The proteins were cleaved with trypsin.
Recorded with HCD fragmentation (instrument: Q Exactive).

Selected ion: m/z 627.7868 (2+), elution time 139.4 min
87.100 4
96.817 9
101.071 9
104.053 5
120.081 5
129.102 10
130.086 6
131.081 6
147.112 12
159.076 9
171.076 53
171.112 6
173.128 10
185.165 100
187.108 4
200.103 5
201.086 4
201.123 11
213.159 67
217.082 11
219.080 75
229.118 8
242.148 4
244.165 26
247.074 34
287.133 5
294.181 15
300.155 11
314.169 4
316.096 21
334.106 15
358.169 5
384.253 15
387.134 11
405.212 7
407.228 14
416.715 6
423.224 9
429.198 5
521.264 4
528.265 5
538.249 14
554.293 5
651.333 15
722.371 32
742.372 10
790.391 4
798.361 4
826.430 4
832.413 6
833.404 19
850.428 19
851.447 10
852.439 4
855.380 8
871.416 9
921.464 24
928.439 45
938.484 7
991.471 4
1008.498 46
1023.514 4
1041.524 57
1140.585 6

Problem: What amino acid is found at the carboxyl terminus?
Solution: Lysine, written K.

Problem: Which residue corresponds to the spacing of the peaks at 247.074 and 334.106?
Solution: It works out to 87.032, which fits serine (S) (residue mass 87.032).

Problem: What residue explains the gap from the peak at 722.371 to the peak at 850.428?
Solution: The two peaks differ by 128.057; this matches glutamine (Q), residue mass 128.059.

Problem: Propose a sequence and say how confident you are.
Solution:
* DMSAQALN(deam)EFK - 0.99

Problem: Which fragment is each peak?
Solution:
immonium Q: 101.071
immonium M: 104.053
immonium F: 120.081
y1-18: 129.102
y1-17: 130.086
SA-28 internal: 131.081
y1: 147.112
SA internal: 159.076
AQ internal: 200.103
LN(deam)-28 internal: 201.123
a2: 219.080
LN(deam) internal: 229.118
b2: 247.074
SAQ internal: 287.133
y2: 294.181
ALN(deam) internal: 300.155
b3-18: 316.096
b3: 334.106
SAQA internal: 358.169
b4-18: 387.134
y3-18: 405.212
y7-18(2+): 416.715
y3: 423.224
ALN(deam)E internal: 429.198
y4: 538.249
y5: 651.333
y6: 722.371
y7-18: 832.413
y7-17: 833.404
y7: 850.428
y8: 921.464
y9-17: 991.471
y9: 1008.498